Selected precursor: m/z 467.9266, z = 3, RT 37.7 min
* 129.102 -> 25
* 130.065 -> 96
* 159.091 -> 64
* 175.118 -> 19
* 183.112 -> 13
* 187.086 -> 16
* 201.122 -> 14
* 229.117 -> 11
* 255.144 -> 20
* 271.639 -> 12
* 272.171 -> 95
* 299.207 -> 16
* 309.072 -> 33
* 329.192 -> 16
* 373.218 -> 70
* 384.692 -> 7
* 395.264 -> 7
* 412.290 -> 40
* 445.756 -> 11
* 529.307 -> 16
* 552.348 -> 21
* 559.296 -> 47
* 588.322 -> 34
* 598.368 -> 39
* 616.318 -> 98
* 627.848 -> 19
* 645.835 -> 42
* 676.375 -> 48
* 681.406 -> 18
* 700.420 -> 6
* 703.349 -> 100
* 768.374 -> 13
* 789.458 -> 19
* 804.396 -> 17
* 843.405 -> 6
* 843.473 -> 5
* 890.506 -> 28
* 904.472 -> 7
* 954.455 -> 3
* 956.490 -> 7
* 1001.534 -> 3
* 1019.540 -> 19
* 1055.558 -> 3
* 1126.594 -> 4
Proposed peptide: KAVLWTSGWTPR, probability 0.99
Modified residues: none
Error: +1.1 ppm
Explained intensity: 56%
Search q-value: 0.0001
Observed mass: 1400.758 Da
Ion assignments:
  159.091 immonium W
  175.118 y_1
  183.112 b_2-NH3
  255.144 y_2-NH3
  271.639 y_4-NH3^2
  272.171 y_2
  299.207 b_3
  373.218 y_3
  395.264 b_4-NH3
  412.290 b_4
  559.296 y_4
  598.368 b_5
  616.318 y_5
  681.406 b_6-H2O
  703.349 y_6
  804.396 y_7
  843.473 b_8
Probably co-isolated: IDGVETIFKEPR [z=3] - b_2 229.117, y_4 529.307, y_5 676.375, y_6 789.458, y_7 890.506

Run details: Biological source: Mycolicibacterium smegmatis. For digestion, trypsin was used. These are HCD spectra acquired on Orbitrap Fusion Lumos.